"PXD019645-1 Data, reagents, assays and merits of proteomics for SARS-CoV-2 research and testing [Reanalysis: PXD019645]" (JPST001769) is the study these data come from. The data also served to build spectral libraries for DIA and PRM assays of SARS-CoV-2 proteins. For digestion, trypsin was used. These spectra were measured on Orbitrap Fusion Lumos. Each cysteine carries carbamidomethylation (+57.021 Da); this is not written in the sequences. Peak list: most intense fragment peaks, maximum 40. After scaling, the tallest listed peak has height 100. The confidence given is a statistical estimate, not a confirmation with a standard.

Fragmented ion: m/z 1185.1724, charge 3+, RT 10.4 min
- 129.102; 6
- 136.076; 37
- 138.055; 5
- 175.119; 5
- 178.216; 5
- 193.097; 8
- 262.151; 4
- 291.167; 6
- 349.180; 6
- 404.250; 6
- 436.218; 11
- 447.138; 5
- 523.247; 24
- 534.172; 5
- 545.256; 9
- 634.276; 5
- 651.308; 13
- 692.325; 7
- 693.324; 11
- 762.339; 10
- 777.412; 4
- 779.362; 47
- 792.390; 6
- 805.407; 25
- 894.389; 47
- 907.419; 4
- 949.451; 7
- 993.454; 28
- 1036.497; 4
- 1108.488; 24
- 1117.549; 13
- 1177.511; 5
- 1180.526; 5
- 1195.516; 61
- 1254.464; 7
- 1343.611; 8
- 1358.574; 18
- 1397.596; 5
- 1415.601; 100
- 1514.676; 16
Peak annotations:
175.119  y1 +R
262.151  y2 +S
349.180  y3 +S
436.218  y4 +S
523.247  y5 +S
651.308  y6 +Q
779.362  y7 +Q
894.389  y8 +D
993.454  y9 +V
1108.488  y10 +D
1195.516  y11 +S
1358.574  y12 +Y
1415.601  y13 +G
1514.676  y14 +V
545.256  b5
692.325  b6 +F
805.407  b7 +L
949.451  b9 +GS
1036.497  b10 +S
1343.611  b13 +SGY
634.276  y6-NH3
762.339  y7-NH3
1177.511  y11-H2O
1397.596  y13-H2O
777.412  a7
447.138  internal SEDD
136.076  Imm-Y
Call: KATEDFLGSSSGYSSEDDYVGYSDVDQQSSSSR
Est. probability: 99%
Chemical formula: C147H217N39O64
Calculated monoisotopic mass: 3552.4925 Da
Matched intensity: 86%
Cleavages seen: 20 of 32
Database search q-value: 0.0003
Stretches of unproven order: K1-D5, G8-S9, S11-Y13, S14-Y19